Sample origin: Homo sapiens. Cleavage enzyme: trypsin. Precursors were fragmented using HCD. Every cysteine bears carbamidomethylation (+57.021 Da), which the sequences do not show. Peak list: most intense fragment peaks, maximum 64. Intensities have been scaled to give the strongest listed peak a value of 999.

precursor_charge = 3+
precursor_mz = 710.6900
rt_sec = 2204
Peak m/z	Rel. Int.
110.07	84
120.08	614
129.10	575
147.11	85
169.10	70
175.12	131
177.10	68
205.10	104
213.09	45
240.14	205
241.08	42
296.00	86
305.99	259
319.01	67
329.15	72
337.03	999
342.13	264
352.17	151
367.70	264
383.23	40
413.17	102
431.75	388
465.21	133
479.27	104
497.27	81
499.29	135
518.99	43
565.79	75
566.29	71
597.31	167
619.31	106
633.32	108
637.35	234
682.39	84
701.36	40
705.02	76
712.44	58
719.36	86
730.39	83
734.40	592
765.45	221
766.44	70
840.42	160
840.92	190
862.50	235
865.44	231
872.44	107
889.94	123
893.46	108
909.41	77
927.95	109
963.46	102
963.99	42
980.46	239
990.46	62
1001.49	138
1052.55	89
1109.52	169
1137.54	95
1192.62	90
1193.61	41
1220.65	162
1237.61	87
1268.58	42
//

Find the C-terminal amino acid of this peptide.
R, that is, arginine.

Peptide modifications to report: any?
No modification to report.

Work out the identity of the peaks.
ion	m/z
Imm-F	120.08
y6	734.40
y6²⁺	367.70
y8	980.46
y5	637.35
y7	865.44
y9	1109.52
int FGF	352.17
y17²⁺	1001.49
y1	175.12
y16²⁺	927.95
b11²⁺	633.32
b8	893.46
y10²⁺	619.31
y8-NH3	963.46
y10	1237.61
Imm-H	110.07
p-NH3³⁺	705.02

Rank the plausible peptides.
KFGFVDAQKEDMPPEHVR
P(correct): 95%

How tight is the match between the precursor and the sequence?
+5.5 ppm, based on a calculated m/z of 710.6861.

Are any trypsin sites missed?
The sequence shows 2: after K1 and K9.

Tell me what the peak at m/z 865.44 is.
What appears at m/z 865.44 is y7, namely the last 7 residues (MPPEHVR), charge 1+.